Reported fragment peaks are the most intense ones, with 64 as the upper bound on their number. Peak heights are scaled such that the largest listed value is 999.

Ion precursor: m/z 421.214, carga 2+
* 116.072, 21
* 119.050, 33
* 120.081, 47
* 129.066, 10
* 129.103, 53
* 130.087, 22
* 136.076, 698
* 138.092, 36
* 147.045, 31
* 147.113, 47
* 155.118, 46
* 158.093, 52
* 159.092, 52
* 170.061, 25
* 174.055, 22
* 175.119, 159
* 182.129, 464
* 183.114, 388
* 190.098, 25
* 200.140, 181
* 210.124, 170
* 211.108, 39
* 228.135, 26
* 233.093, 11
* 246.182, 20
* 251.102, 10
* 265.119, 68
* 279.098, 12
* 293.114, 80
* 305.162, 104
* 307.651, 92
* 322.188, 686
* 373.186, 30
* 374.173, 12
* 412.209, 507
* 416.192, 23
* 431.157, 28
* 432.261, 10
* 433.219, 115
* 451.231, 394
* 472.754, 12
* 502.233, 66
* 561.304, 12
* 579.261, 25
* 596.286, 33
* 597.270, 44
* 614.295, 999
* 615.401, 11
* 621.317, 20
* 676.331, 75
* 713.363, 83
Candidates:
- QVYEFR (confidence 0.99)
Modified residues: none
Cleavages seen: 5 of 5
Protein: Histone-lysine N-methyltransferase EZH2 (EZH2, Q15910)
Location: 465-470
Order not fixed by the main ion series: none
Labelled peaks: F immonium (120.081); Y immonium (136.076); y1-NH3 (158.093); y1 (175.119); a2 (200.140); b2-H2O (210.124); b2-NH3 (211.108); b2 (228.135); internal YE-CO (265.119); internal YE (293.114); y2-NH3 (305.162); y4 2+ (307.651); y2 (322.188); b3-H2O (373.186); b3-NH3 (374.173); parent-H2O 2+ (412.209); y3-H2O (433.219); y3 (451.231); b4-H2O (502.233); y4-H2O (596.286); y4-NH3 (597.270); y4 (614.295); y5 (713.363)

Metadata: The sample material stems from Homo sapiens. Proteins were subjected to digestion with trypsin. How were the ions fragmented? By HCD.